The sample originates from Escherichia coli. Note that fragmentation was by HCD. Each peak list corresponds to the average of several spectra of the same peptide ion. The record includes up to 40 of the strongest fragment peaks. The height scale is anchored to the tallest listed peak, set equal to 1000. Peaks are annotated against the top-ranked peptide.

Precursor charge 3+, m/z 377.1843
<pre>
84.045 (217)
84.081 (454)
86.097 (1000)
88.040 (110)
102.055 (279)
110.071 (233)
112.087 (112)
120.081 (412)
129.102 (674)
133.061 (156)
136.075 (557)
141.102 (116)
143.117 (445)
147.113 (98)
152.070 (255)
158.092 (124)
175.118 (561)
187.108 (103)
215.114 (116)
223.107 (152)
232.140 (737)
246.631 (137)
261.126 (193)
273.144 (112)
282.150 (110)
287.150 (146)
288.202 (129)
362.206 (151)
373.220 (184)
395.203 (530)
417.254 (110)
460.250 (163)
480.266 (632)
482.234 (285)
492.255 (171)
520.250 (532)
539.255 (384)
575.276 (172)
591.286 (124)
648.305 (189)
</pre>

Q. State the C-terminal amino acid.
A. R (arginine).

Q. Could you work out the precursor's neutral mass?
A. Subtract 1.00728 from the m/z and multiply the result by 3: 1128.531 Da.

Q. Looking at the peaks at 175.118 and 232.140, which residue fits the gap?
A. The two peaks differ by 57.022; this matches glycine (G), residue mass 57.021.

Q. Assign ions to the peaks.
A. 175.118 [y1], 232.140 [y2], 395.203 [y3], 482.234 [y4], 539.255 [y5], 520.250 [b4], 591.286 [b5], 648.305 [b6], 158.092 [y1-NH3], 215.114 [y2-NH3], 261.126 [y5-H2O(2+)], 287.150 [b2-NH3], 492.255 [a4], 84.045 [imm(E-H2O)], 102.055 [imm(E)], 112.087 [imm(R-NH3)], 120.081 [imm(F)], 136.075 [imm(Y)]

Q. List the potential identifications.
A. FRSEAGSYGR [firm, 99%]

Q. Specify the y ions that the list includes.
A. y1, y2, y3, y4 and y5.